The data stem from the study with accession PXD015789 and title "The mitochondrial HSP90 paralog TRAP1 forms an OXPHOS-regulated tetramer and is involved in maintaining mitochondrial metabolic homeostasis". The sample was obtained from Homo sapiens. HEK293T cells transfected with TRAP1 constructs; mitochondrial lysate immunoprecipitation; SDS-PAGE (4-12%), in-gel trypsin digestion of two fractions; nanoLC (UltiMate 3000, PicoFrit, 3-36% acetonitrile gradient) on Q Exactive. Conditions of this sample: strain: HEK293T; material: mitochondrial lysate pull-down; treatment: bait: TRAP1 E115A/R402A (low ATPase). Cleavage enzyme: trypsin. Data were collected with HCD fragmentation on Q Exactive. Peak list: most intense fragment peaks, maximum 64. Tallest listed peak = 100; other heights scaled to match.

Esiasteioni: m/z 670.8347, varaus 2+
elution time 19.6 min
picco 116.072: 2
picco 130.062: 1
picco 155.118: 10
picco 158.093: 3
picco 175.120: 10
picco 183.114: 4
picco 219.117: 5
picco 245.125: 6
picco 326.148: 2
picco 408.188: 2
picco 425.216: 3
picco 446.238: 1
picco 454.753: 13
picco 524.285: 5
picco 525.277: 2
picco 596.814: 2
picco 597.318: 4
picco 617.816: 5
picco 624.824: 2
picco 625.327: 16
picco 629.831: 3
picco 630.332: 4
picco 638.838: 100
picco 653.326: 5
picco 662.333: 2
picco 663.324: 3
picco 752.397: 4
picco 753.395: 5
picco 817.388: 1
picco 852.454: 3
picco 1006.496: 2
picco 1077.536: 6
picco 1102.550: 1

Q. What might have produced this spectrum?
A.
  M[Oxidation]VADRVEVYSR, 0.99

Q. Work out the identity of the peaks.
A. 175.12 (y1), 425.22 (y3), 524.29 (y4), 653.33 (y5), 752.40 (y6), 454.75 (y7^2), 597.32 (y10^2), 817.39 (b7), 158.09 (y1-17), 245.13 (y2-17), 408.19 (y3-17), 446.24 (y7-17^2), 1006.50 (y8-17), 1077.54 (y9-17), 183.11 (b2-64), 525.28 (b5-64), 753.40 (b7-64), 1102.55 (b10-64), 219.12 (a2), 638.84 (precursor-64^2)